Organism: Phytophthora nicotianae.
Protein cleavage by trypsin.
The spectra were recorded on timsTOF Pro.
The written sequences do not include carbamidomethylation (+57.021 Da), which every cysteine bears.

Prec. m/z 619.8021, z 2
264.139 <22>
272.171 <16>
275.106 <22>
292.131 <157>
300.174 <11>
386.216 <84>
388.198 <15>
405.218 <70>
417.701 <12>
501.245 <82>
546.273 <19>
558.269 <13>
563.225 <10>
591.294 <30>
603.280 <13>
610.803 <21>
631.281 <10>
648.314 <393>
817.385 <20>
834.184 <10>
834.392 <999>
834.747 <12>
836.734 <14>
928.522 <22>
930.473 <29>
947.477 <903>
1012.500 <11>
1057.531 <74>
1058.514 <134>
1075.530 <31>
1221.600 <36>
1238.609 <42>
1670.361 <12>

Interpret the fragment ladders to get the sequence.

Converting the precursor at m/z 619.8021 (2+) to neutral mass gives 1237.590 Da.

y-ion ladder, read starting at the C-terminus, from H2O plus a proton (19.018):
y2 272.171: +253.153 = a gap, perhaps P + R
y3 386.216: +114.045 = N
y4 501.245: +115.029 = D
y5 648.314: +147.069 = F
y6 834.392: +186.078 = W
y7 947.477: +113.085 = L/I
y8 1075.530: +128.053 = Q
From the final y ion to the whole peptide (MH+): 163.07 = Y

From a start of one proton (1.007), the b ions read from the N-terminal end:
b2 292.131: +291.124 = a gap, perhaps Q + Y
b3 405.218: +113.087 = L/I
b4 591.294: +186.076 = W

These steps get as far as YQLWFDN[253.153 Da], leaving the gaps open. L is written for L/I.

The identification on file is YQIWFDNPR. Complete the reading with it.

253.153 Da is PR, whose residues add up to 253.154.
Peptide mass: 1237.588 Da (calculated).

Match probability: 0.99
Peak identities:
| m/z | ion |
|---|---|
| 272.17 | y2 |
| 386.22 | y3 |
| 501.25 | y4 |
| 648.31 | y5 |
| 834.39 | y6 |
| 417.70 | y6++ |
| 947.48 | y7 |
| 1075.53 | y8 |
| 292.13 | b2 |
| 405.22 | b3 |
| 591.29 | b4 |
| 631.28 | y5-NH3 |
| 1057.53 | y8-H2O |
| 1058.51 | y8-NH3 |
| 275.11 | b2-NH3 |
| 264.14 | a2 |
| 610.80 | prec-H2O++ |
| 300.17 | IW internal |
| 563.23 | WFDN internal |